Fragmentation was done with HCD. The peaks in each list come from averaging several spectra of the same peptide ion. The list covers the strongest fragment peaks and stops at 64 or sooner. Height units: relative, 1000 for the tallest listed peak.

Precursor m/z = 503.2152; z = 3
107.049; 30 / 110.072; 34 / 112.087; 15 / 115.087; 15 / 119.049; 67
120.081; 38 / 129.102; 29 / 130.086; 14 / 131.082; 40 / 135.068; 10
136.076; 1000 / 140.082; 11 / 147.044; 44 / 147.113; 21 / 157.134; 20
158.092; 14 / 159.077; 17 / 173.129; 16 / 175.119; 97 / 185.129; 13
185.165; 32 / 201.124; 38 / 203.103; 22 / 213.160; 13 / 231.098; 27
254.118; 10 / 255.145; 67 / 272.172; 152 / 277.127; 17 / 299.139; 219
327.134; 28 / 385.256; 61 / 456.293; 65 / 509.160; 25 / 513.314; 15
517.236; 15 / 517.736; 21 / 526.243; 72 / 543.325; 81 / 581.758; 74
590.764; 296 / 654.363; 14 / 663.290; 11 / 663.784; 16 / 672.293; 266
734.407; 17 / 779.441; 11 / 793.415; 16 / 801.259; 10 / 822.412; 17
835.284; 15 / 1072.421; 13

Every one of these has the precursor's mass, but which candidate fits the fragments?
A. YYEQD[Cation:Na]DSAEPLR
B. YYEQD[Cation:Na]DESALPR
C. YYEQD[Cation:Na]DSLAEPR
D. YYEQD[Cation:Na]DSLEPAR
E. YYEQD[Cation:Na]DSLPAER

Answer: B (YYEQD[Cation:Na]DESALPR). In terms of matched b and y ions, the counts are 3 for A, 6 for B, 3 for C, 2 for D and 2 for E.

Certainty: 99%
Fragment assignments:
175.119	y1 +R
272.172	y2 +P
385.256	y3 +L
456.293	y4 +A
543.325	y5 +S
327.134	b2 +YY
158.092	y1-NH3
255.145	y2-NH3
654.363	y6-H2O
663.784	y11-H2O^2
299.139	a2
131.082	int SA-CO
157.134	int AL-CO
159.077	int SA
185.129	int AL
112.087	Imm-R-NH3
136.076	Imm-Y